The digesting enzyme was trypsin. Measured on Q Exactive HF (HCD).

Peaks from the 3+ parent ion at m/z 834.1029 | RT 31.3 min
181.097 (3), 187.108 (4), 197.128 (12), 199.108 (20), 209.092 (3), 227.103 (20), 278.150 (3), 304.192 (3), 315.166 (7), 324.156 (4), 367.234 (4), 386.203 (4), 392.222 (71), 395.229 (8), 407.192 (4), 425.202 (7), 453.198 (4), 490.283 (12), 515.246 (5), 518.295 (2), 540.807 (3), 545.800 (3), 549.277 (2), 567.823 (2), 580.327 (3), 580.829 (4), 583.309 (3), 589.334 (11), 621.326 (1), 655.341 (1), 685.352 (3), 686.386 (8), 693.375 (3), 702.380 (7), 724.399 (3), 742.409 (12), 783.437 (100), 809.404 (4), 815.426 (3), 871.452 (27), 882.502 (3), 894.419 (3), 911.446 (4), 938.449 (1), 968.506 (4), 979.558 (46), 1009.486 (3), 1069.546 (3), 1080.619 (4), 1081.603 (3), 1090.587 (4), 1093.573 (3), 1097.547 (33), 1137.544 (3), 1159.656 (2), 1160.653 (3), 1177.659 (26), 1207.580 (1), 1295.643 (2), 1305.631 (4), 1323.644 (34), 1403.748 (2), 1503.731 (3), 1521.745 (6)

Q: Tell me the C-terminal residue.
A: Residue: lysine (K).

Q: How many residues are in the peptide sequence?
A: Peptide length = 24 residues.

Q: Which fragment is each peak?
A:
y5	518.295
y6	589.334
y7	686.386
y8	783.437
y8++	392.222
y9	882.502
y10	979.558
y10++	490.283
y11++	540.807
y12	1177.659
y14	1403.748
y14++	702.380
y16++	815.426
y21++	1093.573
b2	187.108
b3	315.166
b4	386.203
b5	515.246
b7	742.409
b8	871.452
b9	968.506
b10	1097.547
b10++	549.277
b12	1323.644
b14	1521.745
y12-H2O	1159.656
y12-H2O++	580.327
y14-H2O++	693.375
b7-H2O	724.399
b12-H2O	1305.631
b14-H2O	1503.731
a10	1069.546
a12	1295.643
PT-H2O internal	181.097
PV internal	197.128
PT internal	199.108
EP-H2O internal	209.092
EP internal	227.103
PEP internal	324.156
PTPV internal	395.229
PEPT internal	425.202
EPEP internal	453.198
PEPTPV internal	621.326
y12-H2O++ isotope	580.829
y12-H2O isotope	1160.653

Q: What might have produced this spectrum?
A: SVQAEKVEPEPEPTPVPPAAQATK
How sure: near certain, 99%